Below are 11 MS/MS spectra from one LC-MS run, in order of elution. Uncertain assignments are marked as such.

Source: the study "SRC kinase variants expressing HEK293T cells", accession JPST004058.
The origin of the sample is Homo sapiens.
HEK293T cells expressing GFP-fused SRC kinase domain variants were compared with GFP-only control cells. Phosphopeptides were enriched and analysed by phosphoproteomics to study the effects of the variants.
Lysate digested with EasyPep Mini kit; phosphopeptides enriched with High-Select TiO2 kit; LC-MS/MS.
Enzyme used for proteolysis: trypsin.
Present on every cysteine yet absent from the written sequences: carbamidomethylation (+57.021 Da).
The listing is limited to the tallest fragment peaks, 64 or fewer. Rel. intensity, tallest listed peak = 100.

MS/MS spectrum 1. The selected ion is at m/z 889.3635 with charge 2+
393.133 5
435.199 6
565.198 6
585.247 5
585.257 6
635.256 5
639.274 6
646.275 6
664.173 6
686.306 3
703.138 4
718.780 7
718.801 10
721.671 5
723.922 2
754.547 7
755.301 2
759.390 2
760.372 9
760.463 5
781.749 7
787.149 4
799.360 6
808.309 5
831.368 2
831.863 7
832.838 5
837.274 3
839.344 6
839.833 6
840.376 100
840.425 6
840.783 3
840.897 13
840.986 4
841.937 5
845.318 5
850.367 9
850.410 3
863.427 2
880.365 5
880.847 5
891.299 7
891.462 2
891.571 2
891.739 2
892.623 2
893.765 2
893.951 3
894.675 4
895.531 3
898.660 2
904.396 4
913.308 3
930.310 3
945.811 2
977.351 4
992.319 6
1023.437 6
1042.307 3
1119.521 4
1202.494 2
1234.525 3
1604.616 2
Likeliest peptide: (ac)-ANDSGGPGGPS(ph)PSERDR
Match probability: 0.45
Next best: (ac)-ANDSGGPGGPSPS(ph)ERDR (0.45)
Peaks accounted for for the leading candidate: [(840.376, "p-98^2"), (646.275, "y12^2"), (1023.437, "y8"), (832.838, "y16^2"), (880.847, "p-17^2"), (880.365, "p-18^2"), (1234.525, "y11"), (755.301, "b9")]

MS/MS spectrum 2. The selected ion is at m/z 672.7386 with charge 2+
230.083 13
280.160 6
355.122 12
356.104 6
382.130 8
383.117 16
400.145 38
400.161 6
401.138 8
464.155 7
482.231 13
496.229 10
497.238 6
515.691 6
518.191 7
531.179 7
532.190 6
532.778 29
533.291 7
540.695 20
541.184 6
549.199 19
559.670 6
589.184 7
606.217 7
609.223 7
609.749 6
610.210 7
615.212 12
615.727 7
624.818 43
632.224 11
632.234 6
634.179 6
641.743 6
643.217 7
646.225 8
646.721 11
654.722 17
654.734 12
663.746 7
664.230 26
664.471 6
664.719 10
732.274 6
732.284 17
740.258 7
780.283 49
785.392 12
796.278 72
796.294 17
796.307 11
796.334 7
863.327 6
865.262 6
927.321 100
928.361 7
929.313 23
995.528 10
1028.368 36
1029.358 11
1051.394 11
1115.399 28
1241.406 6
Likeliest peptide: DNSTMGY(ph)M(ox)MAK
Match probability: 0.50
Next best: DNSTMGY(ph)MM(ox)AK (0.45)
Peaks accounted for for the leading candidate: [(927.321, "y7"), (796.278, "y6"), (400.145, "b4-18"), (1028.368, "y8"), (1115.399, "y9"), (664.230, "p-17^2"), (549.199, "b5"), (732.284, "y6-64"), (1051.394, "y9-64"), (496.229, "y4"), (606.217, "b6")]

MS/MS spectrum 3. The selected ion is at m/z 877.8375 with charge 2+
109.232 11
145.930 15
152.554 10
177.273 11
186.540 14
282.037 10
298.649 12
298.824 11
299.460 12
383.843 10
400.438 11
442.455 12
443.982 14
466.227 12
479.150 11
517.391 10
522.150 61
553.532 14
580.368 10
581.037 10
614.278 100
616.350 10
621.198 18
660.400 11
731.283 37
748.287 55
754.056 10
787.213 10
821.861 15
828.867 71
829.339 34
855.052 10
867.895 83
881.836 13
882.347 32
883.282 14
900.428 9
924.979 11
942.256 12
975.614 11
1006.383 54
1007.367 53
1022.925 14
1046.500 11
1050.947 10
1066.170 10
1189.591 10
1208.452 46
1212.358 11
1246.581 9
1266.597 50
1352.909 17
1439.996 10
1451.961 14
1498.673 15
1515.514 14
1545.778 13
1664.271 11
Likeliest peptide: FY(ph)ETKEESY(ph)SPSK
Match probability: 0.60
Next best: FY(ph)ETKEESYSPS(ph)K (0.10); FYET(ph)KEESY(ph)SPSK (0.10); none of these (0.20)
Peaks accounted for for the leading candidate: [(748.287, "y6"), (1006.383, "y8"), (1007.367, "b7"), (731.283, "b5-18"), (621.198, "b4")]

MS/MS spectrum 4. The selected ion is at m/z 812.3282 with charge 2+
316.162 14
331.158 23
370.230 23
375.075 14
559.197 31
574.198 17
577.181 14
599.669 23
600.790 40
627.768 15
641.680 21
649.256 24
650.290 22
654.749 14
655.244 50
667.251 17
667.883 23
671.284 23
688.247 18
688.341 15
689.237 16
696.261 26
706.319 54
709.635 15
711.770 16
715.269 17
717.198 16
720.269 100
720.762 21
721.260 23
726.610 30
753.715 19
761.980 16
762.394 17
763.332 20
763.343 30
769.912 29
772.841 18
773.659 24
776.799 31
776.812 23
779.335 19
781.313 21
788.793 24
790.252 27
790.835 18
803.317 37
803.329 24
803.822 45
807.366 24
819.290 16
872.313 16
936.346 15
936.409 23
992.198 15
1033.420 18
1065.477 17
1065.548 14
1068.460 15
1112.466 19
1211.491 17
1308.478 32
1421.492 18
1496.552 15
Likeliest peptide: AIMY(ph)EETTY(ph)SKK
Match probability: 0.95
Next best: n/a
Peaks accounted for: [(720.269, "y10^2"), (706.319, "y5"), (803.822, "p-17^2"), (803.317, "p-18^2"), (1308.478, "y9"), (559.197, "b4"), (807.366, "y6"), (776.812, "y11^2"), (936.409, "y7"), (763.332, "p-98^2"), (1421.492, "y10-18"), (688.247, "b5"), (654.749, "y9^2")]

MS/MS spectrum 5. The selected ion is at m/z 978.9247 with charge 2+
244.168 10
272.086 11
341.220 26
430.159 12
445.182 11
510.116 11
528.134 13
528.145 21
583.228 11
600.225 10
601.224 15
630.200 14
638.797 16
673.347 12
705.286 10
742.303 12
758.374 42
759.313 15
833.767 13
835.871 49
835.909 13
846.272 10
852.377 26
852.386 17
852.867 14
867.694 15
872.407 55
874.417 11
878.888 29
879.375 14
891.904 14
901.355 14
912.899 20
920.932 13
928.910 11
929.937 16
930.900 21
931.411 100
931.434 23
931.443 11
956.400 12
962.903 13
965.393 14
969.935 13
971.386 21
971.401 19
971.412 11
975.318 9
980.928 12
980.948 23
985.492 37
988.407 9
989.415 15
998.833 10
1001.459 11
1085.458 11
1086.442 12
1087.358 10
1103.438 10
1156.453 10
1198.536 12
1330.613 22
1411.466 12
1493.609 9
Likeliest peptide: AESPESSAIESTQST(ph)PQK
Match probability: 0.40
Next best: AESPESSAIESTQS(ph)TPQK (0.15); none of these (0.45)
Peaks accounted for for the leading candidate: [(872.407, "b9"), (878.888, "y16^2"), (929.937, "p-98^2"), (759.313, "b8"), (969.935, "p-18^2"), (956.400, "y8"), (1198.536, "y10"), (583.228, "b6-18"), (1001.459, "b10"), (1085.458, "y9")]

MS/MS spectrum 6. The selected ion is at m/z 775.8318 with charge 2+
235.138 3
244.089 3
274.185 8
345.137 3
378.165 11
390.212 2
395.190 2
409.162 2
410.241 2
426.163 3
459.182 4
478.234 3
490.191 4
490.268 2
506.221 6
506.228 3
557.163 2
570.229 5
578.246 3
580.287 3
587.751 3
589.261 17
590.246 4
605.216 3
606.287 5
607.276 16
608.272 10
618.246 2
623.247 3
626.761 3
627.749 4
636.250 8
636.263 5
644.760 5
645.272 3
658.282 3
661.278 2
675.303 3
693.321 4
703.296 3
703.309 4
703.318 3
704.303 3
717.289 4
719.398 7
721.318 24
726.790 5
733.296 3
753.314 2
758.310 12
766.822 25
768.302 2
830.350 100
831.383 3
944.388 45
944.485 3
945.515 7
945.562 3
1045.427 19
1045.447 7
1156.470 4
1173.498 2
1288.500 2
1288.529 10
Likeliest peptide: VYDQTNPY(ph)TDVR
Match probability: 0.99
Next best: n/a
Peaks accounted for: [(830.350, "y6"), (944.388, "y7"), (766.822, "p-18^2"), (721.318, "b6"), (1045.427, "y8"), (589.261, "b5-18"), (607.276, "b5"), (378.165, "b3"), (1288.529, "y10"), (636.250, "y10-17^2"), (274.185, "y2"), (644.760, "y10^2"), (703.309, "b6-18"), (590.246, "b5-17"), (693.321, "a6"), (459.182, "internal-DQTN"), (717.289, "y11-18^2"), (1156.470, "y9-17"), (578.246, "y9-18^2"), (506.228, "b4"), (733.296, "y5"), (478.234, "a4"), (557.163, "internal-PY(ph)TD"), (1173.498, "y9"), (490.268, "y4")]

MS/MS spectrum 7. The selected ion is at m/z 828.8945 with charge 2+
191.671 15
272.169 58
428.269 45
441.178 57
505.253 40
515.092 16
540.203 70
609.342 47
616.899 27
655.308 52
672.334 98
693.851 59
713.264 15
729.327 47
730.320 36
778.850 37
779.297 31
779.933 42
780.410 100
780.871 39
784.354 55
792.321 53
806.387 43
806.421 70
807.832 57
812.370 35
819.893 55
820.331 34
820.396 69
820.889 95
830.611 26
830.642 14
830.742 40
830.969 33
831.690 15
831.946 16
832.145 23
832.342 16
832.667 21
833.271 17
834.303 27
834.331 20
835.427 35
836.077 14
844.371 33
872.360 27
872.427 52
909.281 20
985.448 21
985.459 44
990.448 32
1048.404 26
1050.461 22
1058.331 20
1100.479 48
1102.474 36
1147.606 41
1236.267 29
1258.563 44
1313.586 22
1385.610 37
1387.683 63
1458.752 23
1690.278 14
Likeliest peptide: TGIREDITY(ph)QQPR
Match probability: 0.90
Next best: n/a
Peaks accounted for: [(672.334, "b6"), (820.396, "p-18^2+i"), (272.169, "y2"), (819.893, "p-18^2"), (655.308, "b6-17"), (1100.479, "y8"), (428.269, "b4"), (1385.610, "b11"), (872.360, "y6"), (985.448, "y7")]

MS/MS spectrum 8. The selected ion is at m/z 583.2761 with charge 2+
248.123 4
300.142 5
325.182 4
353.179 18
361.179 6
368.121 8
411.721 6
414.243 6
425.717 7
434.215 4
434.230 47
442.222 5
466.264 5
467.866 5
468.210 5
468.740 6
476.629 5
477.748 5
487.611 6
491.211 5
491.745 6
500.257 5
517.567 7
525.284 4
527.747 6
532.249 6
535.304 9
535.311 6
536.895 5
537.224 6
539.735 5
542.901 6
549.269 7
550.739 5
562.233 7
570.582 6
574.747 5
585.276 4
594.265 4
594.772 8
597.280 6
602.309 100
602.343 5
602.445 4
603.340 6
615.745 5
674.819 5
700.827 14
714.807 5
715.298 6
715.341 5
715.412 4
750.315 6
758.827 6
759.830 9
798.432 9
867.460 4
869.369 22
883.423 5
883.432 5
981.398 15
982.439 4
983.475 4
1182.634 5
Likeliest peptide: LSS(ph)PVPAVCR
Match probability: 0.95
Next best: n/a
Peaks accounted for: [(602.309, "y5"), (434.230, "y8-98^2"), (798.432, "y7"), (368.121, "b3"), (477.748, "y9-98^2"), (466.264, "b5-98"), (867.460, "y8-98"), (585.276, "y5-17"), (434.215, "y3")]

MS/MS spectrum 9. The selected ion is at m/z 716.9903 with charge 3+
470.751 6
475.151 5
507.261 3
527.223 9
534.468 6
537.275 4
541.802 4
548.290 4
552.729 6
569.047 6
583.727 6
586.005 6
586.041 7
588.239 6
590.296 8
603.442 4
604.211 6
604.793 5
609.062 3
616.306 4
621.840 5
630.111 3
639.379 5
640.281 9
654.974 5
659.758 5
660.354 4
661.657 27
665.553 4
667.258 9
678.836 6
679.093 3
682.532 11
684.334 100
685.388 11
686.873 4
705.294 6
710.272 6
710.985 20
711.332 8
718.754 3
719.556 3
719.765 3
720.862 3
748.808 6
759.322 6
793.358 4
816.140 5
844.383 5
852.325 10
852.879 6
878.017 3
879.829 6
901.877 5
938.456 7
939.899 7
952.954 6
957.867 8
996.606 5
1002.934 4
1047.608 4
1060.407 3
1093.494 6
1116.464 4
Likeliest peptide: S(ph)PPRPSPGSLHYSDEDVTK
Match probability: 0.45
Next best: SPPRPS(ph)PGSLHYSDEDVTK (0.25); SPPRPSPGS(ph)LHYSDEDVTK (0.15)
Peaks accounted for for the leading candidate: [(684.334, "p-98^3"), (710.985, "p-18^3"), (852.879, "b16-98^2"), (952.954, "b18-98^2"), (1093.494, "y9"), (901.877, "b16^2"), (793.358, "y7"), (548.290, "b11-98^2")]

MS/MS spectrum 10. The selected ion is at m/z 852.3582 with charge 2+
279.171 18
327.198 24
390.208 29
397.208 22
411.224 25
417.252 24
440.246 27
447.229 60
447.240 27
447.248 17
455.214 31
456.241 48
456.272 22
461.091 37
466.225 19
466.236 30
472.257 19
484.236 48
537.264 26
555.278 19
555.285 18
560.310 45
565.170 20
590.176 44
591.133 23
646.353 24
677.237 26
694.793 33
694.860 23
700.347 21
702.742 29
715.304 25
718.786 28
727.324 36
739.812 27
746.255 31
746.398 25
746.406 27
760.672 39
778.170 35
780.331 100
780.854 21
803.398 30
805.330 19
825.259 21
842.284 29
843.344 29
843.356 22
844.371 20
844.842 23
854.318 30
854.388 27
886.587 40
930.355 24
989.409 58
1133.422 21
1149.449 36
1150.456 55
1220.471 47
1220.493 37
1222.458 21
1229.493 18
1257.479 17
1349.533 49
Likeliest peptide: SGPLEACY(ph)GELGQSR
Match probability: 0.99
Next best: n/a
Peaks accounted for: [(780.331, "y13^2"), (447.229, "y4"), (989.409, "y8"), (1349.533, "y11"), (484.236, "b5"), (456.241, "a5"), (1220.471, "y10"), (560.310, "y5"), (1149.449, "y9"), (390.208, "y3"), (537.264, "b6-18"), (715.304, "b7"), (411.224, "internal-PLEA"), (397.208, "internal-GPLE"), (843.356, "p-18^2"), (466.225, "b5-18"), (555.278, "b6"), (1229.493, "a11"), (1257.479, "b11")]

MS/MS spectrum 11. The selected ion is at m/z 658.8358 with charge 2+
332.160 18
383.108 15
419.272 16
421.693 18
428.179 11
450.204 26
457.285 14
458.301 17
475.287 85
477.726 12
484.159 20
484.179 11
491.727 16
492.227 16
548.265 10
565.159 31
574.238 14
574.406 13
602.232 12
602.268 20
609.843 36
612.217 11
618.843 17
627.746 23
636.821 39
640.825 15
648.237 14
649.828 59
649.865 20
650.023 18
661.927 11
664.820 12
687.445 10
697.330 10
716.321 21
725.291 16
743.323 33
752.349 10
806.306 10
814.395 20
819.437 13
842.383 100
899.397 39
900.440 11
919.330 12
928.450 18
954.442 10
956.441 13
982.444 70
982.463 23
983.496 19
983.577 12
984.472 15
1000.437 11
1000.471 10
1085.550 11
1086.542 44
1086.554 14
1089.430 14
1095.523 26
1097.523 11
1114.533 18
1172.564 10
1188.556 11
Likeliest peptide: RY(ph)ETLVGTIGK
Match probability: 0.99
Next best: n/a
Peaks accounted for: [(842.383, "b6"), (475.287, "y5"), (982.444, "b8-18"), (649.828, "p-18^2"), (899.397, "b7"), (609.843, "p-98^2"), (743.323, "b5"), (450.204, "b7^2"), (1095.523, "b9-18"), (421.693, "b6^2"), (491.727, "b8-18^2"), (492.227, "b8-18^2+i"), (725.291, "b5-18"), (383.108, "b2-17"), (457.285, "y5-18"), (612.217, "b4-18"), (1000.437, "b8"), (548.265, "b9-18^2"), (687.445, "y7")]